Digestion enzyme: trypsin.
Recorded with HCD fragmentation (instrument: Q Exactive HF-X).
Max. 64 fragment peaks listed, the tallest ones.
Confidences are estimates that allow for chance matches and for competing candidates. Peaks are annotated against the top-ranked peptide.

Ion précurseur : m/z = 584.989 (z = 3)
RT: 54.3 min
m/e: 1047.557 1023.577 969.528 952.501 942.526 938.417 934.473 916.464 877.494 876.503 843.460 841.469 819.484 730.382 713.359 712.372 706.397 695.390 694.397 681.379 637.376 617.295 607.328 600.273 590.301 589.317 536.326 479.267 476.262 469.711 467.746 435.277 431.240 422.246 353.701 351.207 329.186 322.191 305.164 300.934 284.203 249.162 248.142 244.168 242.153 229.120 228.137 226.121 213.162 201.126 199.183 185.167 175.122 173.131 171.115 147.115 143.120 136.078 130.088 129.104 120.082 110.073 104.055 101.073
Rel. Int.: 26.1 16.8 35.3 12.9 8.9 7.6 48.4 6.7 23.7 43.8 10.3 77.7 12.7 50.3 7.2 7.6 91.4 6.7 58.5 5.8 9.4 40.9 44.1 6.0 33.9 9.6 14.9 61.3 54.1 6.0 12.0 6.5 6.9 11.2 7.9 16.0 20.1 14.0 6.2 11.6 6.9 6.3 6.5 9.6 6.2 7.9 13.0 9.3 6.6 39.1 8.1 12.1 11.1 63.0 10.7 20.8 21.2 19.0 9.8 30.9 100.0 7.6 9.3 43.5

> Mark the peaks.
147.115 → y1 +K
351.207 → y3 +GF
422.246 → y4 +A
479.267 → y5 +G
607.328 → y6 +Q
706.397 → y7 +V
353.701 → y7(2+)
819.484 → y8 +I
876.503 → y9 +G
1023.577 → y10 +F
617.295 → b6
730.382 → b7 +L
934.473 → b9 +FG
1047.557 → b10 +I
129.104 → y1-H2O
130.088 → y1-NH3
590.301 → y6-NH3
600.273 → b6-NH3
712.372 → b7-H2O
713.359 → b7-NH3
916.464 → b9-H2O
143.120 → GL-CO internal
171.115 → GL internal
185.167 → IV-CO internal
213.162 → IV internal
228.137 → VQ internal
101.073 → immonium Q
120.082 → immonium F

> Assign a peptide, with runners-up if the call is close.
KTDSQGLFGIVQGAGFK, firm
Likely also present: SLQFGTTIFR [z=2] - y1 175.122, b2 201.126, y2 322.191, b3 329.186, y3 435.277, y4 536.326, y5 637.376, y6 694.397, y7 841.469, y8 969.528